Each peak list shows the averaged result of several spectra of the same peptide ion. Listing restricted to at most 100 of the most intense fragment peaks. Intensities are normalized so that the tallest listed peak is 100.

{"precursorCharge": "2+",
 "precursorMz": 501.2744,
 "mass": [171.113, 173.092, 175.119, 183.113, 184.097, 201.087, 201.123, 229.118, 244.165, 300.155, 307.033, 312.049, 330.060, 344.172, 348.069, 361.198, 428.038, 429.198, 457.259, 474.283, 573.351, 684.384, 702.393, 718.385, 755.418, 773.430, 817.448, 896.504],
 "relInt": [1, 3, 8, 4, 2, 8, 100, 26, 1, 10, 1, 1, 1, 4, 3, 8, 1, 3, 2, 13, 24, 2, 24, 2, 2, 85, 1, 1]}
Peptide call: DIAEVLWR (0.99)
Calculated monoisotopic mass: 1000.5342 Da
Share of listed intensity explained: 94%
Annotated peaks: {"int AE-CO": 173.092, "y1": 175.119, "int AE": 201.087, "a2": 201.123, "b2": 229.118, "b3": 300.155, "y2-NH3": 344.172, "y2": 361.198, "b4": 429.198, "y3-NH3": 457.259, "y3": 474.283, "y4": 573.351, "y5-H2O": 684.384, "y5": 702.393, "y6-H2O": 755.418, "y6": 773.430}

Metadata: The analysed material came from Escherichia coli. The experiment used HCD for fragmentation.